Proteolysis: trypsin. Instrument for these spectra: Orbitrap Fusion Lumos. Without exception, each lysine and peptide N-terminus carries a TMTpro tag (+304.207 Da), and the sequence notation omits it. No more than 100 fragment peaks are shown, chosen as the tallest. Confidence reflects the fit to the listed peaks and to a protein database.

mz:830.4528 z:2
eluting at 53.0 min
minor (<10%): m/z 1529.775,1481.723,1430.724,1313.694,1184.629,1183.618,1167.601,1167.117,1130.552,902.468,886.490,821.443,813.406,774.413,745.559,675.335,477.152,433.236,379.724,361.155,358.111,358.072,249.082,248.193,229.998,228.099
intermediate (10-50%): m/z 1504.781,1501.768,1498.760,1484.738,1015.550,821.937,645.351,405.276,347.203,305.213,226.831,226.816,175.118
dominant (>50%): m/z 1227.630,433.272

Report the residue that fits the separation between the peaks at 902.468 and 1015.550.
The spacing of 113.082 matches leucine or isoleucine (L/I), whose residue mass is 113.084.

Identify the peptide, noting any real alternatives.
QPDIQVNVDATR (99%)

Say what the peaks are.
y1 175.118
intact tag 305.213
y3 347.203
a1 405.276
b1 433.272
b3 645.351
y6 675.335
y7 774.413
p-H2O++ 821.443
p-NH3++ 821.937
b5 886.490
y8 902.468
y9 1015.550
y11 1227.630
b9 1313.694

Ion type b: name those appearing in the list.
b1, b3, b5 and b9.

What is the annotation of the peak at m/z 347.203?
The ion observed at m/z 347.203 is y3. It represents the last 3 residues (ATR), charge 1+.

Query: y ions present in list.
y1, y3, y6, y7, y8, y9 and y11.

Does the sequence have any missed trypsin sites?
It has none.